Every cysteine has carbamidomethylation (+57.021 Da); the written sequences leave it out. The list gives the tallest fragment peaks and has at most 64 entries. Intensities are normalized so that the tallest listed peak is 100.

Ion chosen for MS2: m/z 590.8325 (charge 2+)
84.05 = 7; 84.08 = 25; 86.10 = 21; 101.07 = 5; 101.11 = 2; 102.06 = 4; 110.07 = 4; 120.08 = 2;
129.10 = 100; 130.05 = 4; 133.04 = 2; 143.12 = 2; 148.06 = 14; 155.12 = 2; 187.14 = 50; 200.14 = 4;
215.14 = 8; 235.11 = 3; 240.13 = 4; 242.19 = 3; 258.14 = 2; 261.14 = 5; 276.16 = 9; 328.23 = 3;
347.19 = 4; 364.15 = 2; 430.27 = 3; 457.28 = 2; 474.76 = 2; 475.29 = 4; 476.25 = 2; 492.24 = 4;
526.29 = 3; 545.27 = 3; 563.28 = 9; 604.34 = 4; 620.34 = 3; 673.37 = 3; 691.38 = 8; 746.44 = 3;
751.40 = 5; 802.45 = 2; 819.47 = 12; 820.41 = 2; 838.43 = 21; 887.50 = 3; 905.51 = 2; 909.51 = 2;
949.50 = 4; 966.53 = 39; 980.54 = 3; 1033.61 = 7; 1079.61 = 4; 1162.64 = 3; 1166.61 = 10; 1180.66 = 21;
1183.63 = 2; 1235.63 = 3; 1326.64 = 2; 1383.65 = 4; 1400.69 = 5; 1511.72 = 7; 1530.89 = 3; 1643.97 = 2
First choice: TLKEPLHITE [90%]
Modifications: none; Explained intensity: 50%; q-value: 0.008
Assignments: 84.05 -> imm. E-H2O | 84.08 -> imm. K-NH3 | 86.10 -> imm. L/I | 101.11 -> imm. K | 102.06 -> imm. E | 110.07 -> imm. H | 130.05 -> y1-H2O | 148.06 -> y1 | 187.14 -> a2 | 215.14 -> b2 | 474.76 -> y8-H2O++ | 691.38 -> y6-H2O | 802.45 -> b7-NH3 | 819.47 -> b7 | 838.43 -> y7 | 949.50 -> y8-NH3 | 966.53 -> y8 | 1033.61 -> b9 | 1079.61 -> y9 | 1180.66 -> precursor
Further peaks fit a co-eluting peptide: TLKSFEKAKE/2 at m/z 590.83, with 276.16 -> y2 | 347.19 -> y3 | 430.27 -> b4 | 475.29 -> y4 | 751.40 -> y6 | 905.51 -> b8

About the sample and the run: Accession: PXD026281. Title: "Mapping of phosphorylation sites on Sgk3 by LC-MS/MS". Sampled organism(s): Homo sapiens. Sample details: strain: HEK 293T cells (expression host); material: purified recombinant Sgk3 protein; extract: GluC digest. The proteins underwent Glu-C digestion. Mass spectrometer used: Q Exactive. Processing: isotope clusters collapsed and converted to charge 1; other peaks left as measured.